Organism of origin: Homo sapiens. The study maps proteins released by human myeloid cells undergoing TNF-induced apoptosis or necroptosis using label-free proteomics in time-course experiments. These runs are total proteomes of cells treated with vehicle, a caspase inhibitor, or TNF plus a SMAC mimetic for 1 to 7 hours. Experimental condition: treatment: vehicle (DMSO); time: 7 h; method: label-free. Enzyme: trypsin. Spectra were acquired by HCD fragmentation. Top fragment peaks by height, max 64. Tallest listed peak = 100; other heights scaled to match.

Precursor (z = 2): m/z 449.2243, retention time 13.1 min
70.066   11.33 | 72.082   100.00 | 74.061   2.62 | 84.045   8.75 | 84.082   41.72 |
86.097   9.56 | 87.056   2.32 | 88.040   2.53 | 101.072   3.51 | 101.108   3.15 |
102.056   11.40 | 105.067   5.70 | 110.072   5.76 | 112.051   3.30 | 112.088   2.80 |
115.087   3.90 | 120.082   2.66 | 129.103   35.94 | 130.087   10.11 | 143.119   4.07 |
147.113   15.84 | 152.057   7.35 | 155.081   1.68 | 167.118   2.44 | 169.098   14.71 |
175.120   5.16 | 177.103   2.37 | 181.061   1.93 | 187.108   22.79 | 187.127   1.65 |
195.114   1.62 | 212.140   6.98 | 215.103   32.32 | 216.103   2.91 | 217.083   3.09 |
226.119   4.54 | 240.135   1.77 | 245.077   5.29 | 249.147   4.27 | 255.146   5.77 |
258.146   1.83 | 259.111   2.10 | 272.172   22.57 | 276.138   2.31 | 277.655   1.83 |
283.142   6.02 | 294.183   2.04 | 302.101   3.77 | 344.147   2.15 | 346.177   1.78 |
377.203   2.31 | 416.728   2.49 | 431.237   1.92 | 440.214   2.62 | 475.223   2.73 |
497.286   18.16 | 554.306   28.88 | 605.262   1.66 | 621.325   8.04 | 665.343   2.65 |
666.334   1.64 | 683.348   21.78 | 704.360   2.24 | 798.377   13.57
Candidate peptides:
- VDEGPQPR (0.99)
Monoisotopic mass: 896.4352 Da; Mass error: -1.3 ppm; Taxon: Homo sapiens; Measured neutral mass: 896.434 Da; Order not fixed by the main ion series: P5-Q6
Fragment ions:
70.066   11.33 [immonium P] | 72.082   100.00 [immonium V] | 74.061   2.62 [?] | 84.045   8.75 [immonium E-H2O] | 84.082   41.72 [?] |
86.097   9.56 [?] | 87.056   2.32 [?] | 88.040   2.53 [immonium D] | 101.072   3.51 [immonium Q] | 101.108   3.15 [?] |
102.056   11.40 [immonium E] | 105.067   5.70 [?] | 110.072   5.76 [?] | 112.051   3.30 [?] | 112.088   2.80 [immonium R-NH3] |
115.087   3.90 [?] | 120.082   2.66 [?] | 129.103   35.94 [?] | 130.087   10.11 [?] | 143.119   4.07 [?] |
147.113   15.84 [?] | 152.057   7.35 [?] | 155.081   1.68 [int. GP] | 167.118   2.44 [?] | 169.098   14.71 [?] |
175.120   5.16 [y1] | 177.103   2.37 [?] | 181.061   1.93 [?] | 187.108   22.79 [a2] | 187.127   1.65 [?] |
195.114   1.62 [?] | 212.140   6.98 [?] | 215.103   32.32 [b2] | 216.103   2.91 [?] | 217.083   3.09 [int. DE-CO] |
226.119   4.54 [int. PQ] | 240.135   1.77 [?] | 245.077   5.29 [int. DE] | 249.147   4.27 [y4^2] | 255.146   5.77 [y2-NH3] |
258.146   1.83 [?] | 259.111   2.10 [?] | 272.172   22.57 [y2] | 276.138   2.31 [?] | 277.655   1.83 [y5^2] |
283.142   6.02 [int. GPQ] | 294.183   2.04 [?] | 302.101   3.77 [int. DEG] | 344.147   2.15 [b3] | 346.177   1.78 [?] |
377.203   2.31 [?] | 416.728   2.49 [?] | 431.237   1.92 [?] | 440.214   2.62 [?] | 475.223   2.73 [?] |
497.286   18.16 [y4] | 554.306   28.88 [y5] | 605.262   1.66 [?] | 621.325   8.04 [?] | 665.343   2.65 [y6-H2O] |
666.334   1.64 [?] | 683.348   21.78 [y6] | 704.360   2.24 [?] | 798.377   13.57 [y7]